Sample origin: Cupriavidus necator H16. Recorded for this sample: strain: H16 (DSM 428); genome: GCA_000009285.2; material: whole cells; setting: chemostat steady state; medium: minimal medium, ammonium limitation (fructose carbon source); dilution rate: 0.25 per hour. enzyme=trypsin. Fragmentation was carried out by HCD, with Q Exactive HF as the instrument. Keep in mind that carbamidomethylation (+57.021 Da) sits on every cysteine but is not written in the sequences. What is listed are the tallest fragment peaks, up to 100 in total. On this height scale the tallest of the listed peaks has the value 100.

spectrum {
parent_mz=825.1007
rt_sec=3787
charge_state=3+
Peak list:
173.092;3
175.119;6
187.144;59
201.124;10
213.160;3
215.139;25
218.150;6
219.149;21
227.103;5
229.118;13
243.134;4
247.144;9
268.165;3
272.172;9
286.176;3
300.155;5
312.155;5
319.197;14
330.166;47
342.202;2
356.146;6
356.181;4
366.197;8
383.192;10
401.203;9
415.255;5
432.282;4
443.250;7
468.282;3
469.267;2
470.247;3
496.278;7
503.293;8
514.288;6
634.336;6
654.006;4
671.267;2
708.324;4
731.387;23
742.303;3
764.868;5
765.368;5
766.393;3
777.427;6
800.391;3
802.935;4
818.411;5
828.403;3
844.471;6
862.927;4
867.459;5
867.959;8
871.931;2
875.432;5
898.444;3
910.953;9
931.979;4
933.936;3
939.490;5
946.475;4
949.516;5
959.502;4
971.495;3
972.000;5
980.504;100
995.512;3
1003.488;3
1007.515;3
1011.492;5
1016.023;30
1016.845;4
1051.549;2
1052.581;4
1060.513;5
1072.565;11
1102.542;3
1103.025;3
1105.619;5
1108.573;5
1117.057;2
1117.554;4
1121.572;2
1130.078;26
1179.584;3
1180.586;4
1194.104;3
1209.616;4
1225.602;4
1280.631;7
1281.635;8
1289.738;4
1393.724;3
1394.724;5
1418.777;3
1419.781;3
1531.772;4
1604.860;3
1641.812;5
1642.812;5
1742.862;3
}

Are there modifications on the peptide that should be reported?
No.

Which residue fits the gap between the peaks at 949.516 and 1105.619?
The gap is 156.103, which matches arginine (R), residue mass 156.101.

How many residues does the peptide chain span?
It has 21 residues.

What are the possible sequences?
1. TLDLAPEEWEAIRPFCLITAK | 0.99

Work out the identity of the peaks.
173.09 -> internal TA | 187.14 -> a(2) | 201.12 -> y(2)-NH3 | 215.14 -> b(2) | 218.15 -> y(2) | 227.10 -> internal PE | 229.12 -> internal LD | 268.17 -> internal ITA-H2O | 286.18 -> internal ITA | 300.16 -> internal DLA | 312.16 -> b(3)-H2O | 319.20 -> y(3) | 330.17 -> b(3) | 342.20 -> internal LDL | 356.15 -> internal PEE | 415.26 -> y(4)-NH3 | 432.28 -> y(4) | 443.25 -> b(4) | 496.28 -> b(5)-H2O | 514.29 -> b(5) | 671.27 -> internal PEEWE | 742.30 -> internal PEEWEA | 802.94 -> y(13)++ | 867.46 -> y(14)++ | 867.96 -> y(14)++ 13C | 931.98 -> y(15)++ | 949.52 -> y(8) | 971.50 -> y(16)-H2O++ | 972.00 -> y(16)-H2O++ 13C | 980.50 -> y(16)++ | 1007.52 -> y(17)-NH3++ | 1016.02 -> y(17)++ | 1072.57 -> y(18)++ | 1105.62 -> y(9) | 1121.57 -> y(19)-NH3++ | 1130.08 -> y(19)++ | 1289.74 -> y(11) | 1418.78 -> y(12) | 1419.78 -> y(12) 13C | 1604.86 -> y(13)

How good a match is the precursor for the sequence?
By calculation the m/z is 825.0980, which means an error of +3.2 ppm.

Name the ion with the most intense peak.
Peak at m/z 980.504, assigned y(16)++: the last 16 residues (PEEWEAIRPFCLITAK), charge 2+.

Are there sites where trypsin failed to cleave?
No missed sites.

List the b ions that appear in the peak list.
b2, b3, b4 and b5.